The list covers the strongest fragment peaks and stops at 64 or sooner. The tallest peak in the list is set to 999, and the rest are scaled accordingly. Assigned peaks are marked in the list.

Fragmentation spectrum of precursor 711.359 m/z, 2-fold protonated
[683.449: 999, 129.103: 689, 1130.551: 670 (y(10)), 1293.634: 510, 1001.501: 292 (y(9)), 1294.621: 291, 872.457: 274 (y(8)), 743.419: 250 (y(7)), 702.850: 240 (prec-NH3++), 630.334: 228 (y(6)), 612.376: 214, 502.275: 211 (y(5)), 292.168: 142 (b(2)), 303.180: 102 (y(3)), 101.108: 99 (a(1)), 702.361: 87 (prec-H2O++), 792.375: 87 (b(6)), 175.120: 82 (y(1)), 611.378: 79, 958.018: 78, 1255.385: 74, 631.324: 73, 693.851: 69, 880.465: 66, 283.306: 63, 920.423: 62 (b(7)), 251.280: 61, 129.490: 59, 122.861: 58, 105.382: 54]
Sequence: KYEEELQAQAGR, probability 99%
PTMs: none
Formula: C60H96N18O22
Monoisotopic mass: 1420.6947 Da
Matched intensity: 45%
Cleavages seen: 8 of 11
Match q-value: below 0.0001
Protein match: Glycogen synthase (glgA, A0A8S0X0U8)
Protein positions: 334-345
Observed mass: 1420.703 Da
Order not shown by the fragments: K1-Y2, A8-Q9, A10-G11

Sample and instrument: The sample analysed here came from Acididesulfobacillus acetoxydans. Experimental condition: strain: DSM 29876; material: cells; medium: anoxic basal medium with glycerol and yeast extract; time: mid-exponential phase; treatment: nitrate as electron acceptor (20 mM nitrate). Cleaved with trypsin. Precursors were fragmented using HCD; instrument: Orbitrap Exploris 480.